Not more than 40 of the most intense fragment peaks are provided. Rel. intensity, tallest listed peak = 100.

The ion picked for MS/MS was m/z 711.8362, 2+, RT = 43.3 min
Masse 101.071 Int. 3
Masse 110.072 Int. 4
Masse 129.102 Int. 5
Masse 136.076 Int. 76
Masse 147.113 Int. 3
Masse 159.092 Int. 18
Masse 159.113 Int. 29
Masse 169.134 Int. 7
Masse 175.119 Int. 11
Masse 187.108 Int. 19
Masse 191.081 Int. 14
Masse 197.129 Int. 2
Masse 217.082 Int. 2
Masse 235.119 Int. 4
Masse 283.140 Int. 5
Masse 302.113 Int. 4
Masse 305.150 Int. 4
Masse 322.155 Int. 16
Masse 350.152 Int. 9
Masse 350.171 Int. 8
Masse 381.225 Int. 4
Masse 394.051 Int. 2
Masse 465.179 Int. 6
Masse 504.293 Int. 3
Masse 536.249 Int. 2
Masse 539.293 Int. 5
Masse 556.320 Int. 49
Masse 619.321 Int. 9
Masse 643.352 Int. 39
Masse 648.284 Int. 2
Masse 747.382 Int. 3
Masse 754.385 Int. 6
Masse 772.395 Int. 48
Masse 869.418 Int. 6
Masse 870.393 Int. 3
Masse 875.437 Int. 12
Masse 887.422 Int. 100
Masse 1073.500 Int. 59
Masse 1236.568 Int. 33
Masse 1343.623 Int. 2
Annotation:
mz,ion
175.119,y1
556.320,y5
643.352,y6
772.395,y7
887.422,y8
1073.500,y9
1236.568,y10
187.108,b2
350.171,b3
536.249,b4
539.293,y5-NH3
754.385,y7-H2O
869.418,y8-H2O
870.393,y8-NH3
159.113,a2
217.082,internal-ES
283.140,internal-PGQ
302.113,internal-WD
322.155,internal-YW-CO
350.152,internal-YW
465.179,internal-YWD
101.071,imm(Q)
136.076,imm(Y)
159.092,imm(W)
Leading candidate: SVYWDESPGQVR, probability 0.99
Modifications: none | Monoisotopic mass: 1421.6575 Da | Bond coverage: 7 of 11 | Source protein: DDHD domain-containing protein (A0A5K4FFE9) | Organism: Schistosoma mansoni

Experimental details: Sample species: Schistosoma mansoni. Recorded for this sample: material: esophageal fragment; time: adult, 45 days after mouse infection. Digestion of the proteins employed trypsin.